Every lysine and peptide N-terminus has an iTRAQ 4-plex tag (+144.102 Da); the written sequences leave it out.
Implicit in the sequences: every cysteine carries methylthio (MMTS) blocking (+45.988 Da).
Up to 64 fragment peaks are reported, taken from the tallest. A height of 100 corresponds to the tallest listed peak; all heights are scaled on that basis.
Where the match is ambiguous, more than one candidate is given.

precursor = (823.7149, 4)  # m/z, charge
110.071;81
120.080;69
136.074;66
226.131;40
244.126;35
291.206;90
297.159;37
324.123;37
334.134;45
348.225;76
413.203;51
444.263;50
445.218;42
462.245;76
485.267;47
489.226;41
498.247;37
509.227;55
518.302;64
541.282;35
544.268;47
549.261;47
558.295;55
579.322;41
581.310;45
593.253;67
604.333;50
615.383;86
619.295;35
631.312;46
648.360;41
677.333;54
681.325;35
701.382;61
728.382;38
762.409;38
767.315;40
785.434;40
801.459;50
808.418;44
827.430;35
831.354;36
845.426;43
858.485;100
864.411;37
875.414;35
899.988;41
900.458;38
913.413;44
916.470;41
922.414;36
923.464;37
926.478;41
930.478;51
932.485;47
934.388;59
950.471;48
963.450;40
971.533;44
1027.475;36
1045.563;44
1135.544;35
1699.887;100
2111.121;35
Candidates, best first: {"STTGLAELDRVLGGGQVPGAAILLGGEPGIGK": "60%", "anything else": "40%"}
Annotation:
615.383  y5
801.459  y7
858.485  y8
604.333  b5
1699.887  b16
899.988  b17^2

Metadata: Taxon: Acidithiobacillus ferrooxidans ATCC 53993. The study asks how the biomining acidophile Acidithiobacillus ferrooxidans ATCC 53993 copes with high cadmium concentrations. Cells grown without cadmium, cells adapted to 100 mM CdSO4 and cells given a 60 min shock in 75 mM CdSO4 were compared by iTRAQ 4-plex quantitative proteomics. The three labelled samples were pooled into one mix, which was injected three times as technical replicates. Conditions of this sample: strain: ATCC 53993; material: cells; itraq mix: control (114), adapted to 100 mM CdSO4 (115), 60 min shock in 75 mM CdSO4 (116). Cleaved with trypsin. Instrument | TripleTOF 5600.